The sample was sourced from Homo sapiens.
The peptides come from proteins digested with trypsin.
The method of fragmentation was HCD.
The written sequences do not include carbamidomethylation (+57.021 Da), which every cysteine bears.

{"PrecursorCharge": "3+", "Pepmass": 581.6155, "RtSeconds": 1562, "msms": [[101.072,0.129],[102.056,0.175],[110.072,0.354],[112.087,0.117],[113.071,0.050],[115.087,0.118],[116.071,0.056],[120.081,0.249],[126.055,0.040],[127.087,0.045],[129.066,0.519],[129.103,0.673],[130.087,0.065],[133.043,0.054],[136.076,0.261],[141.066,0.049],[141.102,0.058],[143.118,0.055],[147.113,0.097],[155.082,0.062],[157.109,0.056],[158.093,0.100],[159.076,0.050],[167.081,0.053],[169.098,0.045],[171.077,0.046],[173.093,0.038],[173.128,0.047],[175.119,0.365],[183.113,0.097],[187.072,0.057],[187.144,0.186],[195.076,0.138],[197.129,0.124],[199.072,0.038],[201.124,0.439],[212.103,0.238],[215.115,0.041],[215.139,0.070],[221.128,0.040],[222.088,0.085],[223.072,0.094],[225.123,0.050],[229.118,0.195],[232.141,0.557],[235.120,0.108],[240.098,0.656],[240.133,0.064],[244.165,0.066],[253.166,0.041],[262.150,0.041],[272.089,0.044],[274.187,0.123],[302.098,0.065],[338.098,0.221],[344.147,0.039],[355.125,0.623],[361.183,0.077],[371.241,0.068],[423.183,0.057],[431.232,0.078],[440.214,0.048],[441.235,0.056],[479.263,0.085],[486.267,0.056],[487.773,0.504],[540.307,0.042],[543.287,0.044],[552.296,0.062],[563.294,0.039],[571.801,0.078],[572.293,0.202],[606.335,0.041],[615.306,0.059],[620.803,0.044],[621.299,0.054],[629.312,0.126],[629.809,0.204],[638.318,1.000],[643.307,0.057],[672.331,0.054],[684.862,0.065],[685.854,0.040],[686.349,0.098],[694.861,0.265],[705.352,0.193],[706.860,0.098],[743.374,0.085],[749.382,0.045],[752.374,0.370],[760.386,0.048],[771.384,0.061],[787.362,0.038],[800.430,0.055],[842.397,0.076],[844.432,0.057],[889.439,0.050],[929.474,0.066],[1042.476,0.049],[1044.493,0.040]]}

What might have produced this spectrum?
[Gln->pyro-Glu]-QQDLDGELRSEKEGR 99%

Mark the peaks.
101.072 = imm Q, 102.056 = imm E, 112.087 = imm R-NH3, 157.109 = y1-H2O, 158.093 = y1-NH3, 159.076 = internal-GE-CO, 175.119 = y1, 187.072 = internal-GE, 201.124 = internal-DL-CO, 212.103 = a2, 215.115 = y2-NH3, 222.088 = b2-H2O, 223.072 = b2-NH3, 229.118 = internal-DL, 232.141 = y2, 240.098 = b2, 302.098 = internal-DGE, 338.098 = b3-NH3, 344.147 = internal-DLD, 355.125 = b3, 361.183 = y3, 431.232 = y7++, 479.263 = y8-NH3++, 486.267 = internal-ELRS, 487.773 = y8++, 543.287 = y9-H2O++, 552.296 = y9++, 571.801 = y10-H2O++, 572.293 = y10-NH3++, 629.312 = y11-H2O++, 629.809 = y11-NH3++, 638.318 = y11++, 685.854 = y12-H2O++, 686.349 = y12-NH3++, 694.861 = y12++, 705.352 = y6, 743.374 = y13-H2O++, 752.374 = y13++, 844.432 = y7-NH3

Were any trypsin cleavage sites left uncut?
2 altogether: after R9 and K12.

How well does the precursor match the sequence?
That is an error of +0.9 ppm, since the calculated m/z is 581.6150.

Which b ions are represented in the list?
b2 and b3.